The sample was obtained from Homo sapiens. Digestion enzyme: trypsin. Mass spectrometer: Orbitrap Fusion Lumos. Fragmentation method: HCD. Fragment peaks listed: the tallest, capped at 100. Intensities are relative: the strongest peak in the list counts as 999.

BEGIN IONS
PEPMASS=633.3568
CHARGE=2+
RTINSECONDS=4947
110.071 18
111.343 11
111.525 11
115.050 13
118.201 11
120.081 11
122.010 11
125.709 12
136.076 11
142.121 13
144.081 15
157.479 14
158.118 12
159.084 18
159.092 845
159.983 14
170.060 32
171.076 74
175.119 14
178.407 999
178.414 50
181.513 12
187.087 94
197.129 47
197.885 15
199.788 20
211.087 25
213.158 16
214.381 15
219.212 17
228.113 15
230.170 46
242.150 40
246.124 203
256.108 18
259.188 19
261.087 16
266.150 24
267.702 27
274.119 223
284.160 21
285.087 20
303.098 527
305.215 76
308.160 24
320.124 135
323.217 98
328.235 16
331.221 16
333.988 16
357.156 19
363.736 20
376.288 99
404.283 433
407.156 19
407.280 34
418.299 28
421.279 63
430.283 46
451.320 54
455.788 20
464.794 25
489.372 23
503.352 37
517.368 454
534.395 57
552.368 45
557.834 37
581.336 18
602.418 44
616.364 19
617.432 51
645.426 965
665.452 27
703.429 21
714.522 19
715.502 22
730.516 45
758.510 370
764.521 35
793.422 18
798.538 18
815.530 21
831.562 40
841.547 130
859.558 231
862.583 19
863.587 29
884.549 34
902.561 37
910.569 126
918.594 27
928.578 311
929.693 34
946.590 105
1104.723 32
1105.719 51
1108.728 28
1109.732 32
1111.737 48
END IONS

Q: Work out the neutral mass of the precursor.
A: The m/z less the proton mass (1.00728), all multiplied by 2, is 1264.699 Da.

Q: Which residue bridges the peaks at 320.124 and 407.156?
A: The two peaks differ by 87.032; this matches serine (S), residue mass 87.032.

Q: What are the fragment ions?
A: 320.124 [y2 +WD], 407.156 [y3 +S], 404.283 [b1 +(tmtpro)-V], 517.368 [b2 +L], 645.426 [b3 +Q], 758.510 [b4 +L], 859.558 [b5 +T], 946.590 [b6 +S], 841.547 [b5-H2O], 928.578 [b6-H2O], 376.288 [a1], 489.372 [a2], 617.432 [a3], 730.516 [a4], 831.562 [a5], 918.594 [a6], 242.150 [internal-LQ], 246.124 [internal-SW-CO], 256.108 [internal-SW-H2O], 274.119 [internal-SW], 159.092 [Imm-W], 305.215 [whole tag]

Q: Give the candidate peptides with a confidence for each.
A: (tmtpro)-VLQLTSWD
Confidence: 0.99

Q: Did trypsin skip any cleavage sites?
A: The peptide contains none.

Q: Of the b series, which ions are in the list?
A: b1, b2, b3, b4, b5 and b6.